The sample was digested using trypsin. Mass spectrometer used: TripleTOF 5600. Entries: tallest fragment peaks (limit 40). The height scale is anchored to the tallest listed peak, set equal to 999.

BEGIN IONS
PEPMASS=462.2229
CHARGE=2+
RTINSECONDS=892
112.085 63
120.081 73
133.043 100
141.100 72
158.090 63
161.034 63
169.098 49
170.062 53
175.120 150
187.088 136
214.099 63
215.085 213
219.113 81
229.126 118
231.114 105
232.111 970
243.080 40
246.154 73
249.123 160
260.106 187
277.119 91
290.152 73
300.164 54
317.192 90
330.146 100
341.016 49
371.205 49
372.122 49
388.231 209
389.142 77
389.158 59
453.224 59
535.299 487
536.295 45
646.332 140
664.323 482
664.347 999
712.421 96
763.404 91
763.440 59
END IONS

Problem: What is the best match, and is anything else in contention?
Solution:
- C[Carbamidomethyl]VEFAAAR, 99%

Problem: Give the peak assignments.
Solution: y1 (175.120) | y2 (246.154) | y3 (317.192) | y4 (388.231) | y5 (535.299) | y6 (664.347) | y7 (763.404) | b2 (260.106) | b3 (389.142) | y1-17 (158.090) | y2-17 (229.126) | y3-17 (300.164) | y4-17 (371.205) | y6-18 (646.332) | a1 (133.043) | a2 (232.111) | precursor-18(2+) (453.224) | internal FA (219.113) | internal EF-28 (249.123) | internal EF (277.119) | internal FAA (290.152) | immonium R-17 (112.085) | immonium F (120.081) | y5 isotope (536.295)

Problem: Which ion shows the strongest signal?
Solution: It is y6 at m/z 664.347: the last 6 residues (EFAAAR), charge 1+.